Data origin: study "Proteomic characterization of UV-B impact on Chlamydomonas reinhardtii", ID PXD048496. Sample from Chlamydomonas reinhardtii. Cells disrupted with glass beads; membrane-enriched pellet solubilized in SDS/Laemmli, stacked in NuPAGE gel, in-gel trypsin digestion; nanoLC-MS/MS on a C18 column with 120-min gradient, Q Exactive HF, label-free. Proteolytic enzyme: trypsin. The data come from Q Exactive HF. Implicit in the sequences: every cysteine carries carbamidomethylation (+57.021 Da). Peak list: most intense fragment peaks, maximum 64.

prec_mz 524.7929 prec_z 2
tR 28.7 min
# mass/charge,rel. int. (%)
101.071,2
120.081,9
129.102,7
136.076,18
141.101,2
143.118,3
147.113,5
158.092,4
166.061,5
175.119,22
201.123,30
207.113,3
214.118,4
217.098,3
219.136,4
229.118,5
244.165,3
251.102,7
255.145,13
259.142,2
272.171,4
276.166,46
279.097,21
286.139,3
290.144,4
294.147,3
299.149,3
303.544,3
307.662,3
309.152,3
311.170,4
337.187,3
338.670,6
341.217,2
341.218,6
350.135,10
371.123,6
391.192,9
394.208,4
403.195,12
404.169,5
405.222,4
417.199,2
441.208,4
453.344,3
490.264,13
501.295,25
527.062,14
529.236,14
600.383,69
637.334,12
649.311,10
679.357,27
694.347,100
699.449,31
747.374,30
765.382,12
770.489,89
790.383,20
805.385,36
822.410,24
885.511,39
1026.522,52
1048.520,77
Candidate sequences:
1) YDAVVNIVR, probability 99%
Mods: none | Precursor mass error: -0.0 ppm | Cleavages seen: 5 of 8 | Protein match: Coatomer subunit alpha (CHLRE_13g565850v5, A0A2K3CZA0) | Protein's organism: Chlamydomonas reinhardtii | Observed mass: 1047.571 Da
Fragment matches: {"770.489": "y7", "600.383": "y5", "885.511": "y8", "699.449": "y6", "175.119": "y1", "279.097": "b2", "136.076": "imm(Y)", "350.135": "b3", "251.102": "a2", "158.092": "y1-NH3", "286.139": "DAV internal"}